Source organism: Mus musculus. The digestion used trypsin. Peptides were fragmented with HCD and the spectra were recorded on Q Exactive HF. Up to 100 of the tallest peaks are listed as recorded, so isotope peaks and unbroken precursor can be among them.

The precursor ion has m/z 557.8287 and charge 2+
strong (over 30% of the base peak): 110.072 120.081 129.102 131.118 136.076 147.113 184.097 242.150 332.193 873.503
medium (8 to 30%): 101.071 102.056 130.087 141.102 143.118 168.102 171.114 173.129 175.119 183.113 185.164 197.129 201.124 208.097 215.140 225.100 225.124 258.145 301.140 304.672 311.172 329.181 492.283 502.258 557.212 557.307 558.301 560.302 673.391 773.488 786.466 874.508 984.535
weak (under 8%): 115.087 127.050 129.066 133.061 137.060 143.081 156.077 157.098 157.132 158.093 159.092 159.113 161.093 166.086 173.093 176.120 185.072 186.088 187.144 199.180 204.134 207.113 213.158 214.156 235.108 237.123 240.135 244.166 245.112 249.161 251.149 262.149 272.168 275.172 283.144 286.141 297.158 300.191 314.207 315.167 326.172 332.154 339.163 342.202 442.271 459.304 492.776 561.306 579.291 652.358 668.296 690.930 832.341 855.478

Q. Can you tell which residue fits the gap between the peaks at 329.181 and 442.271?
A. The gap amounts to 113.090; the matching residue is leucine or isoleucine (L/I) at residue mass 113.084.

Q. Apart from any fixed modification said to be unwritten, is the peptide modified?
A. Yes, the peptide is modified: succinylation on K6.

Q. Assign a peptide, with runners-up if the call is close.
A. LQSLLK[+100.0160]GQK, 99%

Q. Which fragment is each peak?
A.
  101.071 immonium Q
  129.102 y1-H2O
  130.087 y1-NH3
  147.113 y1
  214.156 a2
  225.124 b2-NH3
  242.150 b2
  258.145 y2-NH3
  275.172 y2
  311.172 b3-H2O
  314.207 SLL internal
  315.167 y3-NH3
  329.181 b3
  332.193 y3
  442.271 b4
  492.283 y8-H2O++
  492.776 y8-NH3++
  560.302 y4
  561.306 y4 13C
  673.391 y5
  786.466 y6
  873.503 y7
  874.508 y7 13C
  984.535 y8-NH3

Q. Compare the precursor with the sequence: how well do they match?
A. That is an error of +3.1 ppm, since the calculated m/z is 557.8270.

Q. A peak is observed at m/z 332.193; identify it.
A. The m/z 332.193 peak is y3, meaning the last 3 residues (GQK), charge 1+.

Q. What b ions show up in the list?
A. b2, b3 and b4.

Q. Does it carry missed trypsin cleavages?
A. None present.